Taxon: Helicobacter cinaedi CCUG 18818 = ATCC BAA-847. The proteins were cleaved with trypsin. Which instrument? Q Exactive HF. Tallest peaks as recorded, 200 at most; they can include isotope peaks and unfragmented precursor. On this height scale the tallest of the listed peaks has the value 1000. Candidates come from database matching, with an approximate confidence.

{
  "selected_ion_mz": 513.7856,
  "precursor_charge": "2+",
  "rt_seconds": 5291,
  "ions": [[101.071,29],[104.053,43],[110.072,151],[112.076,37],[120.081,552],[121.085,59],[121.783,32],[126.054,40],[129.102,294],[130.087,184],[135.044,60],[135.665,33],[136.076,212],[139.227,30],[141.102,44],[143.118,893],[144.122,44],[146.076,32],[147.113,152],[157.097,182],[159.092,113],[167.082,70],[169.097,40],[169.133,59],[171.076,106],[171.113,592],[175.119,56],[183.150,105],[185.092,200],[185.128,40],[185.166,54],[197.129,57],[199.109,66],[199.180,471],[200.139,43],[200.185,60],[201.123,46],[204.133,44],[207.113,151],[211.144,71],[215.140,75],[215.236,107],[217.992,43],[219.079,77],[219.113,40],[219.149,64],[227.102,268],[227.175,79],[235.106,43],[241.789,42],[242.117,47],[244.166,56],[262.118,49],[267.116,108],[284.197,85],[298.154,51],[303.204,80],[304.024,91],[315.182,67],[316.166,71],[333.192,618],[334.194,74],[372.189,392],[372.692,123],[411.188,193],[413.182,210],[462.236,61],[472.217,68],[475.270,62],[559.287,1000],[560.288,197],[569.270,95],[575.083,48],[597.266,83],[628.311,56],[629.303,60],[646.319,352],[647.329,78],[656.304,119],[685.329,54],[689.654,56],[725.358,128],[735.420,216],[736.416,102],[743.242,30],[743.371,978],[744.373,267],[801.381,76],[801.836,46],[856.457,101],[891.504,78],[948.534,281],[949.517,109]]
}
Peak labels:
129.102  y1-H2O
130.087  y1-NH3
143.118  a2
144.122  a2 13C
147.113  y1
157.097  internal-PS-CO
159.092  imm W
167.082  internal-PS-H2O
171.113  b2
183.150  internal-LP-CO
185.092  internal-PS
199.109  internal-PE-CO
199.180  internal-IL-CO
200.185  internal-IL-CO 13C
211.144  internal-LP
227.102  internal-PE
227.175  internal-IL
284.197  b3
315.182  y2-H2O
316.166  y2-NH3
333.192  y2
334.194  y2 13C
372.189  y6++
372.692  y6++ 13C
411.188  internal-PSPE
413.182  internal-PEW
462.236  y3
559.287  y4
560.288  y4 13C
597.266  internal-PSPEW
628.311  y5-H2O
646.319  y5
725.358  y6-H2O
743.371  y6
744.373  y6 13C
856.457  y7
Peptide: GILPSPEWK - secure
Mods: none
Chemical formula: C49H75N11O13
Calculated mass: 1025.5546 Da
Mass error: +2.0 ppm
Cleavages seen: 7 of 8
Protein match: Penicillin-binding protein (mrdA, A0AAI8QH79)
Position in protein: 407-415
Residues the ladder does not order: G1-I2